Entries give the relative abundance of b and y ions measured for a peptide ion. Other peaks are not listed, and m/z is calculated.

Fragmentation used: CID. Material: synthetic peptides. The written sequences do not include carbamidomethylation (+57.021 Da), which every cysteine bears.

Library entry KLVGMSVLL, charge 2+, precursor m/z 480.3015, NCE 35
{242.186, 6} b2
{245.186, 40} y2
{341.255, 17} b3
{344.254, 5} y3
{358.212, 6} b7++
{398.276, 2} b4
{414.754, 75} b8++
{431.286, 59} y4
{529.317, 79} b5
{562.327, 1} y5
{616.349, 6} b6
{619.348, 17} y6
{715.417, 63} b7
{718.417, 8} y7
{828.501, 100} b8

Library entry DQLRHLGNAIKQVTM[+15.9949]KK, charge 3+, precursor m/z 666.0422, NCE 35
{244.093, 16} b2
{357.177, 11} b3
{410.725, 11} b7++
{422.243, 11} y3
{439.760, 11} y7++
{467.746, 42} b8++
{496.302, 11} y8++
{503.265, 100} b9++
{513.278, 11} b4
{523.291, 21} y4
{531.821, 11} y9++
{559.807, 58} b10++
{588.842, 21} y10++
{617.353, 63} y11++
{622.359, 74} y5
{623.854, 100} b11++
{650.337, 42} b5
{687.884, 16} b12++
{737.418, 32} b13++
{742.424, 11} y13++
{750.418, 42} y6
{763.421, 26} b6
{787.942, 16} b14++
{820.442, 21} b7
{861.459, 47} b15++
{877.017, 32} y15++
{878.513, 42} y7
{925.507, 89} b16++
{934.485, 47} b8
{991.597, 5} y8
{1005.522, 16} b9
{1118.607, 21} b10

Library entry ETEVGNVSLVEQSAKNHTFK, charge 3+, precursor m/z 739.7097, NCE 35
{323.669, 3} y5++
{360.140, 1} b3
{395.229, 2} y3
{423.235, 2} y7++
{459.209, 1} b4
{595.302, 2} y10++
{644.836, 3} y11++
{701.378, 3} y12++
{729.341, 2} b7
{744.894, 9} y13++
{794.428, 12} y14++
{851.450, 13} y15++
{879.960, 100} y16++
{929.457, 16} b9
{994.016, 8} y18++
{1036.008, 1} b19++

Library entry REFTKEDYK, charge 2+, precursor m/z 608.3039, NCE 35
{286.151, 1} b2
{310.176, 56} y2
{425.203, 5} y3
{433.219, 4} b3
{453.719, 9} b7++
{530.253, 8} y8++
{534.267, 8} b4
{535.251, 28} b8++
{554.246, 6} y4
{662.362, 9} b5
{783.388, 2} y6
{791.405, 11} b6
{906.432, 100} b7
{1059.499, 2} y8
{1069.495, 18} b8

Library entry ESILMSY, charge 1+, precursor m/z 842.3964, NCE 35
{269.113, 3} y2
{330.166, 11} b3
{400.154, 9} y3
{443.250, 21} b4
{513.238, 14} y4
{574.291, 40} b5
{626.322, 7} y5
{661.323, 100} b6

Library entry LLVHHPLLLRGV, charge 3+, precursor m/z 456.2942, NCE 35
{227.175, 11} b2
{300.684, 4} b5++
{326.244, 5} b3
{349.211, 4} b6++
{384.261, 42} y7++
{405.753, 26} b7++
{444.293, 18} y4
{521.319, 26} y9++
{557.377, 16} y5
{570.854, 100} y10++
{596.888, 5} b10++
{600.362, 16} b5
{625.398, 26} b11++
{627.396, 25} y11++
{670.461, 2} y6
{697.414, 4} b6
{767.514, 11} y7
{904.573, 5} y8

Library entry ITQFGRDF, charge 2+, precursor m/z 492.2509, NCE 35
{166.086, 3} y1
{215.139, 29} b2
{281.113, 10} y2
{321.156, 1} y5++
{343.198, 13} b3
{385.185, 71} y6++
{409.711, 13} b7++
{435.709, 30} y7++
{437.214, 7} y3
{547.287, 3} b5
{641.304, 95} y5
{703.389, 13} b6
{769.363, 100} y6
{818.416, 10} b7
{870.410, 24} y7

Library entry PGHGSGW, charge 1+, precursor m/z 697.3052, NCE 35
{262.119, 2} y2
{292.140, 12} b3
{349.162, 17} b4
{406.172, 6} y4
{436.194, 27} b5
{493.215, 44} b6
{543.231, 100} y5
{600.253, 16} y6